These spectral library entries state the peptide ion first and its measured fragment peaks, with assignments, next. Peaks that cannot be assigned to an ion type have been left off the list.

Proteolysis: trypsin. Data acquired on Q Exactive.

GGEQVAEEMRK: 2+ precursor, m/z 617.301
• 101.07 → 13.0 "imm. Q",
• 102.06 → 30.7 "imm. E",
• 115.05 → 29.9 "b2",
• 129.10 → 10.9 "y1-18",
• 130.09 → 4.5 "y1-17",
• 147.11 → 4.2 "y1",
• 187.07 → 8.3 "internal GE",
• 200.14 → 6.6 "internal QV-28",
• 201.09 → 3.8 "internal AE",
• 216.10 → 3.0 "a3",
• 228.13 → 4.1 "internal QV",
• 240.10 → 14.3 "internal EQ-18",
• 244.09 → 22.2 "b3",
• 258.11 → 11.8 "internal EQ",
• 315.13 → 6.3 "internal GEQ",
• 330.13 → 3.5 "internal AEE",
• 372.15 → 12.1 "b4",
• 417.23 → 2.5 "y3-17",
• 434.25 → 13.4 "y3",
• 453.21 → 2.3 "b5-18",
• 486.75 → 4.2 "y8-18^2",
• 487.24 → 11.0 "y8-17^2",
• 563.30 → 15.5 "y4",
• 692.35 → 16.1 "y5",
• 763.38 → 100.0 "y6",
• 862.45 → 53.9 "y7",
• 973.48 → 3.8 "y8-17",
• 990.51 → 3.7 "y8"
Confidence: 99%

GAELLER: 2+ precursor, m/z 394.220
• 101.07 → 100.0 "a2",
• 102.06 → 67.2 "imm. E",
• 129.07 → 52.1 "b2",
• 175.12 → 66.5 "y1",
• 215.14 → 30.9 "internal EL-28",
• 243.13 → 13.4 "internal EL",
• 258.11 → 9.1 "b3",
• 287.13 → 12.9 "y2-17",
• 304.16 → 29.4 "y2",
• 417.25 → 65.7 "y3",
• 530.33 → 64.5 "y4",
• 641.36 → 12.7 "y5-18",
• 659.37 → 52.1 "y5"
Confidence: 99%

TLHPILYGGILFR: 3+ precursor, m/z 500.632
• 110.07 → 39.0 "imm. H",
• 112.09 → 2.6 "imm. R-17",
• 120.08 → 44.1 "imm. F",
• 136.08 → 100.0 "imm. Y",
• 175.12 → 21.7 "y1",
• 183.15 → 10.8 "internal PI-28",
• 187.14 → 5.0 "a2",
• 211.14 → 2.8 "internal PI",
• 228.13 → 6.0 "internal GGI",
• 235.12 → 3.8 "internal HP",
• 305.16 → 10.6 "y2-17",
• 322.19 → 10.7 "y2",
• 352.20 → 40.9 "b3",
• 435.27 → 28.4 "y3",
• 562.34 → 13.2 "b5",
• 605.38 → 6.4 "y5",
• 662.40 → 40.0 "y6",
• 675.42 → 7.7 "b6"
Confidence: 99%

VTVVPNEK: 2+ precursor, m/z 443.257
• 129.10 → 3.2 "y1-18",
• 130.09 → 1.4 "y1-17",
• 147.11 → 3.3 "y1",
• 169.13 → 1.2 "internal VP-28",
• 171.15 → 6.0 "internal VV-28",
• 173.13 → 39.7 "a2",
• 183.11 → 14.4 "b2-18",
• 197.13 → 1.6 "internal VP",
• 199.14 → 1.6 "internal VV",
• 201.12 → 20.7 "b2",
• 212.10 → 15.8 "internal PN",
• 244.09 → 2.2 "internal NE",
• 258.15 → 9.5 "y2-18",
• 276.16 → 11.5 "y2",
• 282.18 → 8.2 "b3-18",
• 300.19 → 1.0 "b3",
• 341.15 → 21.7 "internal PNE",
• 373.17 → 5.5 "y3-17",
• 390.20 → 12.9 "y3",
• 440.21 → 2.1 "internal VPNE",
• 469.24 → 3.2 "y4-18",
• 470.23 → 9.5 "y4-17",
• 487.25 → 100.0 "y4",
• 568.31 → 1.6 "y5-18",
• 586.32 → 18.2 "y5",
• 685.39 → 6.5 "y6",
• 786.44 → 6.0 "y7"
Confidence: 99%

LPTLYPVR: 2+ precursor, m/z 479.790
• 136.08 → 46.9 "imm. Y",
• 158.09 → 2.5 "y1-17",
• 169.13 → 9.6 "internal PV-28",
• 171.11 → 28.3 "internal PT-28",
• 175.12 → 39.5 "y1",
• 181.10 → 23.6 "internal PT-18",
• 183.15 → 12.7 "a2",
• 187.14 → 13.5 "internal TL-28",
• 197.13 → 14.8 "internal PV",
• 199.11 → 17.8 "internal PT",
• 211.14 → 10.5 "b2",
• 215.14 → 10.2 "internal TL",
• 294.18 → 13.9 "b3-18",
• 312.19 → 6.4 "b3",
• 354.21 → 27.6 "y3-17",
• 371.24 → 31.6 "y3",
• 423.25 → 6.0 "y7^2",
• 534.30 → 52.2 "y4",
• 647.39 → 79.3 "y5",
• 748.43 → 100.0 "y6",
• 845.48 → 37.0 "y7"
Confidence: 99%